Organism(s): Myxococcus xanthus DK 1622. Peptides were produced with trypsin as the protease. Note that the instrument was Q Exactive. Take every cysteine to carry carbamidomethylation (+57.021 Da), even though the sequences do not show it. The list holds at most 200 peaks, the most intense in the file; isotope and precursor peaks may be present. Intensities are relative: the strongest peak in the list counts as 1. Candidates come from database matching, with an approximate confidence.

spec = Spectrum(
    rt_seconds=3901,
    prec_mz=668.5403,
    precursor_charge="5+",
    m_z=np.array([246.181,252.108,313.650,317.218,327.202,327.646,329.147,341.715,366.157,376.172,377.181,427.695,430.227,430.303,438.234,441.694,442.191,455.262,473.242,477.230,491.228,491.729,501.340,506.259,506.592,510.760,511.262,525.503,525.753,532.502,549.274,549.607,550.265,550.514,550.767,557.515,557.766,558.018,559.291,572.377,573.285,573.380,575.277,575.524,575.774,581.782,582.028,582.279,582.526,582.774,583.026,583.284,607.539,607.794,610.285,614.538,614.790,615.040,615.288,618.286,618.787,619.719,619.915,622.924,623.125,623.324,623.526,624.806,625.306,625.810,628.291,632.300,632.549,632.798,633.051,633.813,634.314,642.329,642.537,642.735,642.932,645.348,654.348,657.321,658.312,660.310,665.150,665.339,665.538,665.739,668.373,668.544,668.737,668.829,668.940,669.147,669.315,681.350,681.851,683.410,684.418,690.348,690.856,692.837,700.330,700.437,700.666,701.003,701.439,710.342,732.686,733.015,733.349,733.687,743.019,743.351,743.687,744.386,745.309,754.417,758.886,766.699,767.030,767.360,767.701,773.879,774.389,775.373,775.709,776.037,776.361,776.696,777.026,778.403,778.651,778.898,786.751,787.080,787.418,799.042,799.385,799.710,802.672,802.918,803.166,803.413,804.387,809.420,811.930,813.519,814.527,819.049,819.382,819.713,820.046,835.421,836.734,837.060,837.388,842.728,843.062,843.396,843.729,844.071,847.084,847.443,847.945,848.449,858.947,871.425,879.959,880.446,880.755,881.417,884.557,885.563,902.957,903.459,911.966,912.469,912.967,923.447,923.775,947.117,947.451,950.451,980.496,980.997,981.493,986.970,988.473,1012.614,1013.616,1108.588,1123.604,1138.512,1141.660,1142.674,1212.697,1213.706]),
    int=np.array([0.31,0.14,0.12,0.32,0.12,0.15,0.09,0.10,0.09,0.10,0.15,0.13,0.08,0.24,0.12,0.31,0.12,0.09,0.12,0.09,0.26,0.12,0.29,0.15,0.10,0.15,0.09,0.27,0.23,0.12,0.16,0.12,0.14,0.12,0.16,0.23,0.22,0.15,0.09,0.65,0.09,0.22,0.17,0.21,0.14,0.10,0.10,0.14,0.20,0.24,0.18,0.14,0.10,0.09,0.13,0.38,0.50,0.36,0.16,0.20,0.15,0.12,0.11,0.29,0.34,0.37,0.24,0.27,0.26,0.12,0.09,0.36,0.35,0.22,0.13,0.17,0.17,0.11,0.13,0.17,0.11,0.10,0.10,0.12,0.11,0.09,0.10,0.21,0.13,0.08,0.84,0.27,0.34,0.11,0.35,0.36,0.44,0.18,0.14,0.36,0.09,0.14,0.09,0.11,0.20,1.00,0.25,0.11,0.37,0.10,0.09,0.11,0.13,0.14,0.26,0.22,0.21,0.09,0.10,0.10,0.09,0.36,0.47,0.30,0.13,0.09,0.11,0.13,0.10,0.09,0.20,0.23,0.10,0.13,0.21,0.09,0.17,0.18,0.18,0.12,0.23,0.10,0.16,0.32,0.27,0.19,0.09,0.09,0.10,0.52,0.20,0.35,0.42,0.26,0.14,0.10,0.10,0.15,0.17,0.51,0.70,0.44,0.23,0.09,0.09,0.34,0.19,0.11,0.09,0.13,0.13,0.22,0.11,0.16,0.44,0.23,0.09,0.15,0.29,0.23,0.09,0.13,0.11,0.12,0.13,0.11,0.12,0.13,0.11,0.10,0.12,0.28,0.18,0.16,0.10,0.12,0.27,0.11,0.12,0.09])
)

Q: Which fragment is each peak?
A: 246.181 (y2) | 317.218 (y3) | 430.303 (y4) | 501.340 (y5) | 572.377 (y6) | 700.437 (y7) | 813.519 (y8) | 884.557 (y9) | 1012.614 (y10) | 1141.660 (y11) | 1212.697 (y12) | 754.417 (y15++) | 811.930 (y16++) | 847.443 (y17++) | 911.966 (y18++) | 980.496 (y19++) | 786.751 (y23+++) | 622.924 (y29^5) | 366.157 (b3) | 441.694 (b7++) | 491.228 (b8++) | 583.284 (b10++) | 633.813 (b11++) | 690.348 (b12++) | 758.886 (b13++) | 506.259 (b13+++) | 549.274 (b14+++) | 776.361 (b21+++) | 819.049 (b22+++) | 842.728 (b23+++) | 683.410 (y7-NH3) | 802.918 (y16-H2O++) | 902.957 (y18-H2O++) | 903.459 (y18-NH3++) | 624.806 (b11-H2O++) | 681.350 (b12-H2O++) | 668.544 (precursor^5) | 835.421 (precursor++++) | 252.108 (internal HN) | 327.202 (internal AALA) | 329.147 (internal AEQ) | 442.191 (b7++ 13C) | 491.729 (b8++ 13C) | 506.592 (b13+++ 13C) | 549.607 (b14+++ 13C) | 573.380 (y6 13C) | 623.125 (y29^5 13C) | 623.324 (y29^5 13C2) | 623.526 (y29^5 13C3) | 625.306 (b11-H2O++ 13C) | 625.810 (b11-H2O++ 13C2) | 634.314 (b11++ 13C) | 681.851 (b12-H2O++ 13C) | 684.418 (y7-NH3 13C) | 690.856 (b12++ 13C) | 701.439 (y7 13C) | 776.696 (b21+++ 13C) | 777.026 (b21+++ 13C2) | 787.080 (y23+++ 13C) | 787.418 (y23+++ 13C2) | 803.413 (y16-H2O++ 13C) | 814.527 (y8 13C) | 819.382 (b22+++ 13C) | 819.713 (b22+++ 13C2) | 820.046 (b22+++ 13C3) | 843.062 (b23+++ 13C) | 843.396 (b23+++ 13C2) | 843.729 (b23+++ 13C3) | 847.945 (y17++ 13C) | 848.449 (y17++ 13C2) | 885.563 (y9 13C) | 912.469 (y18++ 13C) | 912.967 (y18++ 13C2) | 980.997 (y19++ 13C) | 981.493 (y19++ 13C2) | 1013.616 (y10 13C) | 1142.674 (y11 13C) | 1213.706 (y12 13C)

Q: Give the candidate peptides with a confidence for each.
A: MPHNHQHVLATLHEADASHAEQAIQAALAVK - 99%